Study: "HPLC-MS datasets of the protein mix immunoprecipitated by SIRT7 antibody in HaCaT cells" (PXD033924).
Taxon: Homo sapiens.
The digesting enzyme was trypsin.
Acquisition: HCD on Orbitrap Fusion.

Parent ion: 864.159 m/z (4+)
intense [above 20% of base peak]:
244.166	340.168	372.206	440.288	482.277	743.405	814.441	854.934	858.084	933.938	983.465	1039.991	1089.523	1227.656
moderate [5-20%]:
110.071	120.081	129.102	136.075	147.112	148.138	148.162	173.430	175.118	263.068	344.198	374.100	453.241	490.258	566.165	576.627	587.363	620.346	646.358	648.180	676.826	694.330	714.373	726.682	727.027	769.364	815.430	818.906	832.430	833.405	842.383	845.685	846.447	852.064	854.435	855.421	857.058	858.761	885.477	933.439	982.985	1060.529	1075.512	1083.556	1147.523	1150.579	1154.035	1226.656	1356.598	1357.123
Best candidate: KNHEEEMNALRGQVGGDVNVEM[+15.9949]DAAPGVDLSR
Probability: 90%
Molecular formula: C140H229N45O53S2
Theoretical neutral mass: 3452.6049 Da
Share of listed intensity explained: 45%
Backbone bonds with an ion: 14 of 31
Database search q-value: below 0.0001
Protein's organism: Homo sapiens
Neutral mass: 3452.607 Da
Order not shown by the fragments: K1-R11, G12-Q13, G15-D17, M22-D23, G27-V28, D29-S31
Fragment matches: H immonium at 110.071, y1 at 175.118, internal M[+15.9949]D at 263.068, y7++ at 372.206, y4 at 490.258, y6 at 646.358, b11++ at 676.826, b20+++ at 726.682, y7 at 743.405, b13++ at 769.364, y8 at 814.441, b14++ at 818.906, b23+++ at 857.058, y9 at 885.477, b17++ at 933.439, b17++ M+1 at 933.938, b18++ at 982.985, y10-NH3 at 983.465, b19++ at 1039.991, b20++ at 1089.523, y11 at 1147.523, b21++ at 1154.035